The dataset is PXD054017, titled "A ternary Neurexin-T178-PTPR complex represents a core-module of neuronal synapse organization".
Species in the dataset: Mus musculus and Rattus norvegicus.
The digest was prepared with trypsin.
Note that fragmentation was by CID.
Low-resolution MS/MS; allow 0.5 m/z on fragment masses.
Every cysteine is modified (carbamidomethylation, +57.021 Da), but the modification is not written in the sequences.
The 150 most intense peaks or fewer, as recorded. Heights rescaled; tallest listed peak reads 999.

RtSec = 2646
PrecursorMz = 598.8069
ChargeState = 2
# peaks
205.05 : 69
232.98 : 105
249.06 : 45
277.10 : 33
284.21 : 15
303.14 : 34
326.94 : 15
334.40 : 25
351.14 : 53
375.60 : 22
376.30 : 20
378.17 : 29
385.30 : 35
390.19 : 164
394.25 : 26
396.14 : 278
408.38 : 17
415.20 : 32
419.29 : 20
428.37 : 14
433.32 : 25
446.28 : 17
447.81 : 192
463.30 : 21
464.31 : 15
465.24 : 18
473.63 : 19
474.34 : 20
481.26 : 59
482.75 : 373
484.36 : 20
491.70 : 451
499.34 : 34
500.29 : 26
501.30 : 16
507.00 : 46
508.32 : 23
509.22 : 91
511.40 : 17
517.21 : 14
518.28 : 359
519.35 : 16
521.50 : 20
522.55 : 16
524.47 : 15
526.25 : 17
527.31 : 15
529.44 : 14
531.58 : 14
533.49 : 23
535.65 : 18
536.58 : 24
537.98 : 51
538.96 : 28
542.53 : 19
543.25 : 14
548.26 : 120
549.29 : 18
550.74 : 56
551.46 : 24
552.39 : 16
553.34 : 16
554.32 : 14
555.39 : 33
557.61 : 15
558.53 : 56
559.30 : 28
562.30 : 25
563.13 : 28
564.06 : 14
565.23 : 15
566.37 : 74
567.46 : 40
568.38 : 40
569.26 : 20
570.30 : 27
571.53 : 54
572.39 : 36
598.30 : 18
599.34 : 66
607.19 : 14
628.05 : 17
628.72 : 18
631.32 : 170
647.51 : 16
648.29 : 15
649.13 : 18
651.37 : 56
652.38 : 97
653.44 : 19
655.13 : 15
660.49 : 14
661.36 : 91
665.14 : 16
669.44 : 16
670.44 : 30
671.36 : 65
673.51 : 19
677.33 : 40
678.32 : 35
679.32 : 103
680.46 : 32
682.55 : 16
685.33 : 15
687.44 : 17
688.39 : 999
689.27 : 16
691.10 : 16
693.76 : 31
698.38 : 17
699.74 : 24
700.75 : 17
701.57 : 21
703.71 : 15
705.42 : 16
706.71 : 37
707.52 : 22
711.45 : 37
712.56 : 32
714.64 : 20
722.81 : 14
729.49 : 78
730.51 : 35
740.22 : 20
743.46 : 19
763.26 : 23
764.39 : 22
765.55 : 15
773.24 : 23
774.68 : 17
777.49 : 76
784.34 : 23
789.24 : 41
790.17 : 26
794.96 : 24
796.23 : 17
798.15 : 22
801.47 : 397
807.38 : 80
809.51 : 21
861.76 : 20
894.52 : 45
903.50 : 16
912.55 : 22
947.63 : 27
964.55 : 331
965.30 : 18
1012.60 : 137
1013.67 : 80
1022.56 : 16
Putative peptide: TMYLGIQSQR, probability 0.99
Molecular formula: C51H85N15O16S; Backbone bonds with an ion: 7 of 9; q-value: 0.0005; Neutral mass: 1195.599 Da
Interpreted peaks:
y_2	303.14
y_3	390.19
y_4	518.28
y_5	631.32
y_6	688.39
y_7	801.47
y_8	964.55
y_8^2	482.75
b_2	232.98
b_3	396.14
b_4	509.22
b_6	679.32
b_7	807.38
b_8	894.52
y_6-H2O	670.44
y_6-NH3	671.36
b_3-H2O	378.17
b_6-H2O	661.36
a_2	205.05
a_4	481.26
b_5-H2O or y_9^2	548.26
y_4 M+1	519.35
b_6 M+1	680.46
y_6 M+1	689.27